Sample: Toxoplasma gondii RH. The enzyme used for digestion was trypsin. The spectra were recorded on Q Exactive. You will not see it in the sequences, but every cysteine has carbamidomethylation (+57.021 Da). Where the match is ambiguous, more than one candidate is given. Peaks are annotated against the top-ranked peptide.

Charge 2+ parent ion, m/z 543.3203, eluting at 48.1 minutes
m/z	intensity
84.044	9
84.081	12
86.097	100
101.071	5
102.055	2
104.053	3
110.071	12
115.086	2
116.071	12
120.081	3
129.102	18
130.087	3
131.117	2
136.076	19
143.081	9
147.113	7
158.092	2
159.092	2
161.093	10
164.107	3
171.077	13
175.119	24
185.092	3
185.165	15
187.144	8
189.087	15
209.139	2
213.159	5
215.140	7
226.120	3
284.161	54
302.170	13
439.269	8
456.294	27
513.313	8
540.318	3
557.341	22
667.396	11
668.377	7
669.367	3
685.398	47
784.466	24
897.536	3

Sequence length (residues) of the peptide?
Peptide length = 10 residues.

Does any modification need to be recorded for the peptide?
No modification to report.

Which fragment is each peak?
84.04 [immonium Q-NH3]; 86.10 [immonium L/I]; 101.07 [immonium Q]; 158.09 [y1-NH3]; 161.09 [a2]; 171.08 [b2-H2O]; 175.12 [y1]; 185.17 [int. LV-CO]; 187.14 [int. TL-CO]; 189.09 [b2]; 213.16 [int. LV]; 215.14 [int. TL]; 284.16 [b3-H2O]; 302.17 [b3]; 439.27 [y4-NH3]; 456.29 [y4]; 540.32 [y5-NH3]; 557.34 [y5]; 668.38 [y6-NH3]; 685.40 [y6]; 784.47 [y7]

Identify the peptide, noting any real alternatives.
STLVQTPALR
Match confidence: confident, 99%